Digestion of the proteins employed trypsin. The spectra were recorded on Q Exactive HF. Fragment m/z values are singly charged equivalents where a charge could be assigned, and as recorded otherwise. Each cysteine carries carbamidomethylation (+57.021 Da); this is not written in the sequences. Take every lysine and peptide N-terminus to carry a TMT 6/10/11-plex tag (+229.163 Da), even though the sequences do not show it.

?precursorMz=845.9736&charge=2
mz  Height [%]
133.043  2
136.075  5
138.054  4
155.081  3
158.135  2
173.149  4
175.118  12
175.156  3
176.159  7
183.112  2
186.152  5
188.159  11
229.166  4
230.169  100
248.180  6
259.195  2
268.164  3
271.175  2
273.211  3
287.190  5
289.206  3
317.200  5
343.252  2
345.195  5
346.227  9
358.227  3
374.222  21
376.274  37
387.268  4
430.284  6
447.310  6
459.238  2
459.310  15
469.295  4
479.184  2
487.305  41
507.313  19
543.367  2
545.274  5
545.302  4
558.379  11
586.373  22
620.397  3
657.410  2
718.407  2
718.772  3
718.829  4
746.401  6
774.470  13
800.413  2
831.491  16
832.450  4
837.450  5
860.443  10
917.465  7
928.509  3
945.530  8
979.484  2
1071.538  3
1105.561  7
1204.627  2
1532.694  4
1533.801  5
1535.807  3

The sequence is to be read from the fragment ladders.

With a charge of 2+, the precursor at m/z 845.9736 amounts to 1689.933 Da as a neutral molecule.

y ladder as read from the C-terminus, with water plus a proton (19.018) as the base:
y1 376.274: +357.256 = K(+229.16)
y2 507.313: +131.039 = M
y3 620.397: +113.084 = L/I
y5 774.470: +154.073 = a gap consistent with G + P
y6 831.491: +57.021 = G
y7 945.530: +114.039 = N
y8 1105.561: +160.031 = C(+57.02)
y9 1204.627: +99.066 = V
Remainder from the last y ion to MH+: 486.31 = a gap consistent with R + T, after taking off the terminal +229.16

b-ion series, N-terminus onward, starting at 1.007 (a proton):
b1 287.190: +286.183 = G with the terminal +229.16
b2 374.222: +87.032 = S
b3 487.305: +113.083 = L/I
b4 586.373: +99.068 = V
b5 746.401: +160.028 = C(+57.02)
b6 860.443: +114.042 = N
b7 917.465: +57.022 = G
b9 1071.538: +154.073 = a gap consistent with G + P
Beyond the last b ion, up to the whole peptide (MH+, less water): 601.39 = residues not identified by this step

What the steps support is GSLVCNG(154.073 Da)LMK; they leave the rest open. Any L could be I.

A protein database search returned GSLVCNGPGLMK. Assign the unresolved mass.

154.073 Da is PG, whose residues add up to 154.074.
Total: 1689.931 Da calculated, 1689.933 Da from the precursor.

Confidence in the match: 99%
Assignments:
133.043	immonium C(cam)
155.081	int(GP)
230.169	intact tag
259.195	a1
268.164	int(PGL)
287.190	b1
346.227	a2
374.222	b2
376.274	y1
459.310	a3
469.295	b3-H2O
487.305	b3
507.313	y2
558.379	a4
586.373	b4
620.397	y3
718.407	a5
746.401	b5
774.470	y5
831.491	y6
832.450	a6
837.450	precursor-NH3++
860.443	b6
917.465	b7
928.509	y7-NH3
945.530	y7
1071.538	b9
1105.561	y8
1204.627	y9